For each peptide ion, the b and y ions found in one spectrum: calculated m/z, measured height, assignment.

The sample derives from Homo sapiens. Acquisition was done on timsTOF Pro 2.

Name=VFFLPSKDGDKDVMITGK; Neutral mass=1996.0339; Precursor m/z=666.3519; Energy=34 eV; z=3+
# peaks
204.134 / 66% (y2)
247.144 / 86% (b2)
305.182 / 52% (y3)
394.213 / 21% (b3)
418.266 / 43% (y4)
503.766 / 41% (y9²⁺)
507.297 / 35% (b4)
532.276 / 9% (y10²⁺)
549.307 / 37% (y5)
589.790 / 23% (y11²⁺)
648.375 / 19% (y6)
653.837 / 35% (y12²⁺)
697.353 / 19% (y13²⁺)
745.880 / 100% (y14²⁺)
763.402 / 7% (y7)
802.422 / 33% (y15²⁺)
875.956 / 18% (y16²⁺)
891.497 / 34% (y8)
949.490 / 42% (y17²⁺)
1006.524 / 7% (y9)
1063.545 / 19% (y10)
1178.572 / 17% (y11)
1490.752 / 28% (y14)
1579.782 / 8% (b14)
END

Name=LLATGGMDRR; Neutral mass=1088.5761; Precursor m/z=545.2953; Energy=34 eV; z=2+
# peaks
175.119 / 83% (y1)
331.220 / 15% (y2)
644.344 / 44% (b7)
691.330 / 15% (y6)
759.371 / 100% (b8)
792.378 / 39% (y7)
863.415 / 17% (y8)
915.472 / 70% (b9)
END

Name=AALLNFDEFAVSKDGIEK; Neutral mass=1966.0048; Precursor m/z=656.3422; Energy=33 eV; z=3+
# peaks
256.166 / 77% (b3)
276.155 / 67% (y2)
389.239 / 70% (y3)
438.245 / 24% (y8²⁺)
446.261 / 24% (y4)
473.764 / 10% (y9²⁺)
547.298 / 76% (y10²⁺)
561.288 / 13% (y5)
611.819 / 32% (y11²⁺)
669.333 / 71% (y12²⁺)
689.383 / 11% (y6)
742.867 / 69% (y13²⁺)
776.415 / 24% (y7)
799.888 / 58% (y14²⁺)
856.430 / 49% (y15²⁺)
875.483 / 24% (y8)
910.957 / 23% (b17²⁺)
946.520 / 46% (y9)
948.491 / 24% (y17²⁺)
1093.589 / 100% (y10)
1222.631 / 28% (y11)
1278.636 / 20% (b12)
1337.658 / 28% (y12)
1598.770 / 10% (y14)
END

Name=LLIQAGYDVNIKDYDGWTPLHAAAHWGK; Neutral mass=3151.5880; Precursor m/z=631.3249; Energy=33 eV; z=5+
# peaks
390.214 / 42% (y3)
439.225 / 27% (y8²⁺)
495.767 / 100% (y9²⁺)
527.273 / 83% (y4)
544.293 / 12% (y10²⁺)
594.817 / 24% (y11²⁺)
596.377 / 12% (b6)
598.310 / 47% (y5)
669.347 / 30% (y6)
716.368 / 60% (y13²⁺)
740.384 / 42% (y7)
861.441 / 11% (b15²⁺)
874.467 / 38% (b8)
877.443 / 44% (y8)
912.926 / 24% (y16²⁺)
976.974 / 33% (y17²⁺)
990.527 / 12% (y9)
1087.578 / 32% (b10)
1087.580 / 58% (y10)
END

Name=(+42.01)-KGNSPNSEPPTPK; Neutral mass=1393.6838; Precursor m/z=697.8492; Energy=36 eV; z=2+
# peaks
640.305 / 77% (b6)
668.361 / 100% (y6)
966.489 / 76% (y9)
1050.485 / 26% (b10)
1167.564 / 30% (y11)
END